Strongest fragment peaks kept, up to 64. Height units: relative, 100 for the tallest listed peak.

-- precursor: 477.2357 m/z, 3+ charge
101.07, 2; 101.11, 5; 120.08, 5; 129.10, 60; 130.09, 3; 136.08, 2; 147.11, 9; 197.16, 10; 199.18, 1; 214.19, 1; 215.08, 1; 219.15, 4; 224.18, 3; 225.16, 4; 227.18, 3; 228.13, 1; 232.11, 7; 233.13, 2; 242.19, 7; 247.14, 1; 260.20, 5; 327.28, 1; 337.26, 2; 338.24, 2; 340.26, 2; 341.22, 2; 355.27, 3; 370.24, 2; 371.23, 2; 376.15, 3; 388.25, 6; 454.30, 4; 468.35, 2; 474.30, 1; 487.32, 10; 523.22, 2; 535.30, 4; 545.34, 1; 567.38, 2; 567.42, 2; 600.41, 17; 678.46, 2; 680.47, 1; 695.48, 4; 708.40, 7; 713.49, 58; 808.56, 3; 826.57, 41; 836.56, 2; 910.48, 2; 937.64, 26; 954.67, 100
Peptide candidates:
#1 C[Carbamidomethyl]VPYDFIGPPHK (probable)
Monoisotopic mass: 1428.6860 Da
Share of listed intensity explained: 21%
Bonds covered: 3 of 11
Observed mass: 1428.685 Da
Stretches of unproven order: C1-Y4, D5-I7, G8-H11
Interpreted peaks: y1 147.11 | y5 535.30 | y8 910.48 | y1-H2O 129.10 | y1-NH3 130.09 | a2 232.11 | Imm-K 101.11 | Imm-F 120.08 | Imm-Y 136.08

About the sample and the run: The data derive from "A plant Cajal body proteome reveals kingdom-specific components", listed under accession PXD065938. Sampled organism(s): Nicotiana benthamiana. Experimental condition: material: leaf nuclear fractions and isolated Cajal bodies; extract: fluorescence-activated sorted nuclei and particles, crosslink reversed; method: label-free, Orbitrap Exploris 480, top20 HCD; pooled peak list. Protein digestion was performed with trypsin. Fragment peaks have been charge-reduced to 1+ wherever their charge could be determined.